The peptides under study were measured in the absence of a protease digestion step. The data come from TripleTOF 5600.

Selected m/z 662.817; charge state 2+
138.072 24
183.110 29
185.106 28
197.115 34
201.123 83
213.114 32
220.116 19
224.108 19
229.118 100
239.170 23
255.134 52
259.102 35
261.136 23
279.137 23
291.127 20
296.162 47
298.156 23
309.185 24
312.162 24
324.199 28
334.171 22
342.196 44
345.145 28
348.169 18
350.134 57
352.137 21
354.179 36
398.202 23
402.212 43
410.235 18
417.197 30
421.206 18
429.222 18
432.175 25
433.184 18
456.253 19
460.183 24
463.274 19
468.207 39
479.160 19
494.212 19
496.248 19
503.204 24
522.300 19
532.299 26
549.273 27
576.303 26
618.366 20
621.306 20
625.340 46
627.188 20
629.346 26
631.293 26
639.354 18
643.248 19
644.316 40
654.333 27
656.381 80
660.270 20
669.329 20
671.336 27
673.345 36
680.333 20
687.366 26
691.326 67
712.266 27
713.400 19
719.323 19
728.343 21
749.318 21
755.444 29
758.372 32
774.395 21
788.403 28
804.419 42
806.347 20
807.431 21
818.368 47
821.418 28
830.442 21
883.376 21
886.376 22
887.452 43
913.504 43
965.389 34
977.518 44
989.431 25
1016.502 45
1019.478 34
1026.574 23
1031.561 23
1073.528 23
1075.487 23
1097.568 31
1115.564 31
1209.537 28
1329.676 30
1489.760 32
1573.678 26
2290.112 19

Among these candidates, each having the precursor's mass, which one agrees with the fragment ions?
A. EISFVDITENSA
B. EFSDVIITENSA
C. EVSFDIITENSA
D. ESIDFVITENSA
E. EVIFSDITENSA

E, which is EVIFSDITENSA.

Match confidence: near certain, 99%
Peak labels:
ion	m/z
y3	291.127
y7	749.318
b2	229.118
b3	342.196
b5	576.303
b6	691.326
b7	804.419
y5-H2O	503.204
y8-H2O	818.368
b8-H2O	887.452
b9-H2O	1016.502
a2	201.123